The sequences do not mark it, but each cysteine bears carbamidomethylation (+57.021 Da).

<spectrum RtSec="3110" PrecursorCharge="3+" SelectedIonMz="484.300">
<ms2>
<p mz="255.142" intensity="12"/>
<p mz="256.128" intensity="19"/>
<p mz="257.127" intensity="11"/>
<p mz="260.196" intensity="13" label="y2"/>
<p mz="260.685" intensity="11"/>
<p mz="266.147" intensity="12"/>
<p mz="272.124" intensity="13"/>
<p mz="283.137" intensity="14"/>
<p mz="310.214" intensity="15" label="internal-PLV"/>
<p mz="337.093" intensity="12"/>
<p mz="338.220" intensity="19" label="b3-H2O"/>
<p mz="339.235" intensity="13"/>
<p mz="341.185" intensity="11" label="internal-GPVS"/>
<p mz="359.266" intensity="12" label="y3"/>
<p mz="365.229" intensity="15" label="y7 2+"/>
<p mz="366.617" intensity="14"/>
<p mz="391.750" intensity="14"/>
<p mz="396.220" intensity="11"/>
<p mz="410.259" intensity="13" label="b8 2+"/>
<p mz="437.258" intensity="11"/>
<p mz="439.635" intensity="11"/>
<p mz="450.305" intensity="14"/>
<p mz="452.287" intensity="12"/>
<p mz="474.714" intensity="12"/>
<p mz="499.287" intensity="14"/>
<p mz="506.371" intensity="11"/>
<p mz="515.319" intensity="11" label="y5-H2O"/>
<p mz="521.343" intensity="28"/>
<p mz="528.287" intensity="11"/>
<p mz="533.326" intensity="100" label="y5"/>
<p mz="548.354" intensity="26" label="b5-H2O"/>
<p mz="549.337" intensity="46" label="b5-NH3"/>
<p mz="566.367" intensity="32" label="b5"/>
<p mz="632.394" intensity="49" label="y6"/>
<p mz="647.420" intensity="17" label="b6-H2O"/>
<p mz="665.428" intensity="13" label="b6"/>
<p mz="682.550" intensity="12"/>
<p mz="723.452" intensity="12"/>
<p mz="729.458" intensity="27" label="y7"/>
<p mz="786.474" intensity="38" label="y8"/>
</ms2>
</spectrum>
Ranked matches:
1) QVKPLVGPVSSVLK: highly likely, 90%
Explained intensity: 60% | Neutral mass: 1449.878 Da | Order taken from the database: Q1-L5, L13-K14

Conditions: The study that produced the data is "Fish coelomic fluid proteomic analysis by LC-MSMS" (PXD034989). Proteins were digested with trypsin. Which instrument? timsTOF Pro.